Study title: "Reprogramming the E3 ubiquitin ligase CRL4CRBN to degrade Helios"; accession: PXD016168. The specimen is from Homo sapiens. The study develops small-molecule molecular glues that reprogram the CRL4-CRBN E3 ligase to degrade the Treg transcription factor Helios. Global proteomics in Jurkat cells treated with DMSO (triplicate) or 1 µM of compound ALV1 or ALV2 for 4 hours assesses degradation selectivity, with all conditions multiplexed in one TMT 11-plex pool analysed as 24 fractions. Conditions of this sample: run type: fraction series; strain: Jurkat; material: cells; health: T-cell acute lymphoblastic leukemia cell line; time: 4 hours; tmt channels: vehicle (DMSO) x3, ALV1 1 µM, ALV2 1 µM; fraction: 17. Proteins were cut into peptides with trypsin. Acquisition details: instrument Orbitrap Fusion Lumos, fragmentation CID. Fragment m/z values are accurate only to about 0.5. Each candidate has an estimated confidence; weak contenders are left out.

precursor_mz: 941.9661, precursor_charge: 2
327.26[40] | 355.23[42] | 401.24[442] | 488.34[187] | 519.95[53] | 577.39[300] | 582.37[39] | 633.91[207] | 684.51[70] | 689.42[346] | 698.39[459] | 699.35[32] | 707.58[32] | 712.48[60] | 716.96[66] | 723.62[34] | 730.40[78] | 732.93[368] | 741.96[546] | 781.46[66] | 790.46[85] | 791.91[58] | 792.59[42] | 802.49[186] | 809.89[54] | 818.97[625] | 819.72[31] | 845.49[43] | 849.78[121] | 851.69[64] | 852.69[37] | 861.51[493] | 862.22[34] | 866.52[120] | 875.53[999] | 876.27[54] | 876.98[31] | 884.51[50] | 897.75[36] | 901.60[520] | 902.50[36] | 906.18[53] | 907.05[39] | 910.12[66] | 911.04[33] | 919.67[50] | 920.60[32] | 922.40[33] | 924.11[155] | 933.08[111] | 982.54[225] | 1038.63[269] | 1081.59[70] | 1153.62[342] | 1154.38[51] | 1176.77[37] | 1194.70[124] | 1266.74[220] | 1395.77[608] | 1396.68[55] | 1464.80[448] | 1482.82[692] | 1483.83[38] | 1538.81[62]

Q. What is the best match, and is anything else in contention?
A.
* [TMT6plex]-DTQDIVHDLESPGID (confidence 99%)

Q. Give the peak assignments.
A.
875.53,b14++
1482.82,b11
818.97,b13++
1395.77,b10
741.96,b11++
901.60,b6
698.39,b10++
1464.80,b11-H2O
401.24,y4
689.42,b4
1153.62,b8
577.39,b8++
1038.63,b7
982.54,y9
1266.74,b9
633.91,b9++
488.34,y5
802.49,b5
1194.70,y11
866.52,b14-H2O++
933.08,precursor-H2O++
790.46,b12++
730.40,y7
1081.59,y10
1538.81,y14
712.48,y7-H2O
1396.68,b10 iso1
884.51,b6-NH3
845.49,y8
1483.83,b11 iso1
1176.77,y11-H2O
902.50,b6 iso1